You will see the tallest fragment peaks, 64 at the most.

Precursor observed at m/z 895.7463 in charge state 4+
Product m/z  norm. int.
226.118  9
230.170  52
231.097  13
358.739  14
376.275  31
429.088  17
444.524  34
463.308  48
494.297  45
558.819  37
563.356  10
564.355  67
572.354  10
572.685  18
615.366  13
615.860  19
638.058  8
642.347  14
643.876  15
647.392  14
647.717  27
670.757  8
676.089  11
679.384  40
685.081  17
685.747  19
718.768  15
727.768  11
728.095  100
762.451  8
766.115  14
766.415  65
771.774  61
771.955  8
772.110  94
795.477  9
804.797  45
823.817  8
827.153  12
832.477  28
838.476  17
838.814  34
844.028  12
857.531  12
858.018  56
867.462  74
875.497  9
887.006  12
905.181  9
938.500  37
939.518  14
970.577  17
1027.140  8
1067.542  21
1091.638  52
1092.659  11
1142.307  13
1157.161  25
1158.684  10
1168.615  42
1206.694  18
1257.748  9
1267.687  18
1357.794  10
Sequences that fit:
#1 (tmt)-K(tmt)EVGDELGAK(tmt)PQLEMVTEATSDTSK(tmt) (prob. 0.99)
Elemental formula: C143[13C]16H267N33[15N]4O52S
Calculated mass: 3578.9525 Da
Error: +1.0 ppm
Bond coverage: 19 of 24
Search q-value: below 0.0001
Observed mass: 3578.956 Da
Stretches of unproven order: K1-E2, V3-D5, A9-K10, P11-Q12
Peak assignments:
int(PQ): 226.118
tag ion: 230.170
int(TE): 231.097
b2²⁺: 358.739
y1: 376.275
y2: 463.308
b5²⁺: 494.297
b6²⁺: 558.819
y3: 564.355
b10³⁺: 572.354
b10³⁺+i: 572.685
b7²⁺: 615.366
b8²⁺: 643.876
b12³⁺: 647.392
y4: 679.384
b13³⁺: 685.081
b14³⁺: 728.095
y5: 766.415
b15³⁺: 771.774
b15³⁺+i: 772.110
b16³⁺: 804.797
b17³⁺: 838.476
b17³⁺+i: 838.814
b10²⁺: 858.018
y6: 867.462
b19³⁺: 905.181
y7: 938.500
b12²⁺: 970.577
y8: 1067.542
b14²⁺: 1091.638
b15²⁺: 1157.161
b16²⁺: 1206.694

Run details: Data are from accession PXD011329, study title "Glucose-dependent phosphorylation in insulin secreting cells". Species sampled: Rattus norvegicus. Recorded for this sample: strain: INS-1E; material: cell lysate; medium: Krebs-Ringer bicarbonate HEPES buffer; multiplexed conditions: high glucose 16.7 mM and low glucose 2.5 mM at 5, 30 and 60 min. Enzyme used for proteolysis: trypsin. Source instrument: LTQ Orbitrap Elite.